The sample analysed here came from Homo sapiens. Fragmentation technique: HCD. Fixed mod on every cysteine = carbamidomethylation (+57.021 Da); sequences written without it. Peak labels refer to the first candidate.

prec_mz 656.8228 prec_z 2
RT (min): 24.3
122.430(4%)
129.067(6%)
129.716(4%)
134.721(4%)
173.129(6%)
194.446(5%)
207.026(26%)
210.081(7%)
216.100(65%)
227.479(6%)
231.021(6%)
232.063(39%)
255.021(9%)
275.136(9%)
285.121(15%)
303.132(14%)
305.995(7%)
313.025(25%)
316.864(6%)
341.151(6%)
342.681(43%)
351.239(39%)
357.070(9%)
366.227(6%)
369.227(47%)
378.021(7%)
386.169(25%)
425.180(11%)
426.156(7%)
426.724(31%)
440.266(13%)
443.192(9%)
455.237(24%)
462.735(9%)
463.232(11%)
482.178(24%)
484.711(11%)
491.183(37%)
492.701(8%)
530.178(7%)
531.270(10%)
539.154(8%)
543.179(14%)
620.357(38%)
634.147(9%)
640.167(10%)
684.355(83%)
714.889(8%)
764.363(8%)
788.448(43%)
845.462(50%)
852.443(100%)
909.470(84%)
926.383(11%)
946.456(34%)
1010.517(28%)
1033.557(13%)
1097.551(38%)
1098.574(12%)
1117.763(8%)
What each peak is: 369.227: y3 +PPR; 440.266: y4 +A; 684.355: y6 +PM(+15.99); 342.681: y6^2; 852.443: y8 +PA; 426.724: y8^2; 909.470: y9 +G; 455.237: y9^2; 1010.517: y10 +T; 1097.551: y11 +S; 216.100: b2 +TN; 303.132: b3 +S; 620.357: y6-64; 788.448: y8-64; 1033.557: y11-64; 285.121: b3-18; 386.169: b4-18; 443.192: b5-18; 275.136: a3
Call: TNSTGPAPM(+15.99)APPR (99%)
Precursor mass error: +5.3 ppm